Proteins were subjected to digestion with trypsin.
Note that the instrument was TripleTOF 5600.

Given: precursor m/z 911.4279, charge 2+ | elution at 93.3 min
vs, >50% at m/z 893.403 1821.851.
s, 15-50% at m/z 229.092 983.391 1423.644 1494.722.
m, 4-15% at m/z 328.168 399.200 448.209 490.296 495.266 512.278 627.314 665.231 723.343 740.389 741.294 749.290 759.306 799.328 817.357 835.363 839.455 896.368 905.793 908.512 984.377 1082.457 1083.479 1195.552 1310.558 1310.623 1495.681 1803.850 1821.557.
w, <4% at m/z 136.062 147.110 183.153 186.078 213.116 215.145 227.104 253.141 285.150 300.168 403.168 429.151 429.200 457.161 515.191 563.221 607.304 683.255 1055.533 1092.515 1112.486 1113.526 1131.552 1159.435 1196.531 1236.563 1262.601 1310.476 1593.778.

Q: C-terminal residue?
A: Lysine, K.

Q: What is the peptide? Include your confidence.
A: NNVALDIVSFGEDDGEK
Match confidence: almost certain

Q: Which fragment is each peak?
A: 1821.851 = parent+, 983.391 = y9+, 229.092 = b2+, 1423.644 = y13+, 1494.722 = y14+, 1310.558 = y12+, 749.290 = y7+, 1195.552 = y11+, 328.168 = b3+, 1082.457 = y10+, 896.368 = y8+, 839.455 = b8+, 399.200 = b4+, 495.266 = b5-NH3+, 448.209 = y4+, 512.278 = b5+, 627.314 = b6+, 740.389 = b7+, 1593.778 = y15+, 300.168 = a3+, 563.221 = y5+, 1055.533 = b10-H2O+, 147.110 = y1+

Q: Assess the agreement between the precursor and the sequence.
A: -0.9 ppm, based on a calculated m/z of 911.4287.

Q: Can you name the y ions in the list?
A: y1, y4, y5, y7, y8, y9, y10, y11, y12, y13, y14 and y15.

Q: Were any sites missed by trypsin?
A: There are none.

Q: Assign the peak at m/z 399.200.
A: The peak at m/z 399.200 belongs to b4+, i.e. the first 4 residues (NNVA), charge 1+.